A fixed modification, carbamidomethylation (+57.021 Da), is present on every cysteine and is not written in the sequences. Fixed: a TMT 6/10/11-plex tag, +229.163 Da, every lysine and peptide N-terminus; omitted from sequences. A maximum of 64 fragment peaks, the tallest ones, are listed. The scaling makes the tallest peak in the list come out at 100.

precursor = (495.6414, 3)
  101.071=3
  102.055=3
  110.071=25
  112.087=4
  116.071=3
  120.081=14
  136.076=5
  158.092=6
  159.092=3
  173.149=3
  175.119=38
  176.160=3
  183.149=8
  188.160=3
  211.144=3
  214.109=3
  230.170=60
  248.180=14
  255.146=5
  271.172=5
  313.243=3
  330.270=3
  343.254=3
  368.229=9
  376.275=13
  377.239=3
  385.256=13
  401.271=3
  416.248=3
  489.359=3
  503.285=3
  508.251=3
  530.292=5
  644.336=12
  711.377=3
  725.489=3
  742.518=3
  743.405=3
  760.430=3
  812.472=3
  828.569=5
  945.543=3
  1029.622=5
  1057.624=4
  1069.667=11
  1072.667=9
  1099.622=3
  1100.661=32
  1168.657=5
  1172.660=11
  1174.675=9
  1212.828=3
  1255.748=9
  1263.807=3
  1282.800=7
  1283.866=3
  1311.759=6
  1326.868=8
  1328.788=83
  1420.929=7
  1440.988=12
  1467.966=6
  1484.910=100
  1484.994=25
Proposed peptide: WNNVKPIR (0.99)
Elemental formula: C63[13C]8H115N17[15N]2O15
Mass error: -0.4 ppm
Matched intensity: 46%
Cleavages seen: 6 of 7
Protein: Integrin alpha-6 (ITGA6, P23229)
Position in protein: 400-407
Precursor neutral mass: 1483.902 Da
Peak assignments:
  101.071=3 <?>
  102.055=3 <?>
  110.071=25 <?>
  112.087=4 <Imm-R-17>
  116.071=3 <?>
  120.081=14 <?>
  136.076=5 <?>
  158.092=6 <y1-17>
  159.092=3 <Imm-W>
  173.149=3 <?>
  175.119=38 <y1>
  176.160=3 <?>
  183.149=8 <?>
  188.160=3 <?>
  211.144=3 <?>
  214.109=3 <?>
  230.170=60 <whole tag>
  248.180=14 <?>
  255.146=5 <?>
  271.172=5 <?>
  313.243=3 <?>
  330.270=3 <?>
  343.254=3 <?>
  368.229=9 <y3-17>
  376.275=13 <?>
  377.239=3 <?>
  385.256=13 <y3>
  401.271=3 <?>
  416.248=3 <b1>
  489.359=3 <?>
  503.285=3 <?>
  508.251=3 <?>
  530.292=5 <b2>
  644.336=12 <b3>
  711.377=3 <?>
  725.489=3 <y4-17>
  742.518=3 <y4>
  743.405=3 <b4>
  760.430=3 <?>
  812.472=3 <?>
  828.569=5 <?>
  945.543=3 <?>
  1029.622=5 <?>
  1057.624=4 <?>
  1069.667=11 <y7>
  1072.667=9 <a5>
  1099.622=3 <?>
  1100.661=32 <b5>
  1168.657=5 <?>
  1172.660=11 <?>
  1174.675=9 <?>
  1212.828=3 <?>
  1255.748=9 <?>
  1263.807=3 <?>
  1282.800=7 <?>
  1283.866=3 <?>
  1311.759=6 <?>
  1326.868=8 <?>
  1328.788=83 <?>
  1420.929=7 <?>
  1440.988=12 <?>
  1467.966=6 <?>
  1484.910=100 <precursor>
  1484.994=25 <?>

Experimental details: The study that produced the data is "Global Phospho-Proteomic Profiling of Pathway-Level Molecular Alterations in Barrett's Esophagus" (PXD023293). Organism: Homo sapiens. The protease here was trypsin. Tandem mass spectra were obtained on Q Exactive HF-X. Note that fragments of known charge are reported as if singly charged.